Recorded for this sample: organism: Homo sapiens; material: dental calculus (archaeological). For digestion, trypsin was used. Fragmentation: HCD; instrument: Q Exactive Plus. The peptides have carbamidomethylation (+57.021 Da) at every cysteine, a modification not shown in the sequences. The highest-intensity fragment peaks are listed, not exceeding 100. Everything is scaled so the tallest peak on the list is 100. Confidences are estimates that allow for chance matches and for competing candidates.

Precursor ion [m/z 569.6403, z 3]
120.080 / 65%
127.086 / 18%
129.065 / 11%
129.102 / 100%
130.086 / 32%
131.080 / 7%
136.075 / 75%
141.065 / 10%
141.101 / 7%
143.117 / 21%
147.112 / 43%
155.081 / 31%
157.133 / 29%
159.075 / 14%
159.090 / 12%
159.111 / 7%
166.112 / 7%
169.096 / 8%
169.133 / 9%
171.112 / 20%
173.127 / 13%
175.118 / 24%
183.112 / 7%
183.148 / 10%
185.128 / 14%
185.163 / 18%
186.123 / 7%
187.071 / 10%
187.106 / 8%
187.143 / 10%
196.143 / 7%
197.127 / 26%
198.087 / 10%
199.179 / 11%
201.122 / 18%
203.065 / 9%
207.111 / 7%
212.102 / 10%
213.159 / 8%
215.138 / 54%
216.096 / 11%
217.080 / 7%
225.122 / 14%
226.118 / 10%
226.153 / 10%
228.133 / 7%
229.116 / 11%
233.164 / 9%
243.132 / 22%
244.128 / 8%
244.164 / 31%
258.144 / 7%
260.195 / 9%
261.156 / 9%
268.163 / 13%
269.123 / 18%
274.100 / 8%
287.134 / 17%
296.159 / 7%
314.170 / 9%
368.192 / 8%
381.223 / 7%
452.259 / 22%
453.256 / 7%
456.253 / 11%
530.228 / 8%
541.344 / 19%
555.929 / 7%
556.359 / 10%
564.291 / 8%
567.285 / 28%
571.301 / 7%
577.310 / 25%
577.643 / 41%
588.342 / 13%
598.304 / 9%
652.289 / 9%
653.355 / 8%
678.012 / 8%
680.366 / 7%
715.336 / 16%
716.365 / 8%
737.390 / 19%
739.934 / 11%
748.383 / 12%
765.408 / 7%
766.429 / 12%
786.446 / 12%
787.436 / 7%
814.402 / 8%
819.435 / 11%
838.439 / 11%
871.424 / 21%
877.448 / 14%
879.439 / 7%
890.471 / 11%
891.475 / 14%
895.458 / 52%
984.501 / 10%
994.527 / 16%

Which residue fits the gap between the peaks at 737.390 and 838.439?
Difference 101.049, in line with threonine (T) (residue mass 101.048).

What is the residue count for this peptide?
A total of 18 residues.

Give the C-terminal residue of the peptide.
K, lysine.

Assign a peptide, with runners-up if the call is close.
ELAIGGTAVGTGLN[Deamidated]AHPK
Assignment confidence: secure

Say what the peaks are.
129.102 [y1-H2O], 130.086 [y1-NH3], 147.112 [y1], 198.087 [int(GGT-H2O)], 215.138 [a2], 216.096 [int(GGT)], 225.122 [b2-H2O], 226.153 [y2-H2O], 228.133 [int(IGG)], 243.132 [b2], 244.164 [y2], 258.144 [int(VGT)], 287.134 [int(GGTA)], 296.159 [b3-H2O], 314.170 [b3], 381.223 [y3], 452.259 [y4], 567.285 [y5], 680.366 [y6], 737.390 [y7], 838.439 [y8], 877.448 [y9-H2O], 895.458 [y9], 994.527 [y10]

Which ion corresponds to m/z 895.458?
The annotation at m/z 895.458 is y9, which stands for the last 9 residues (GTGLNAHPK), charge 1+.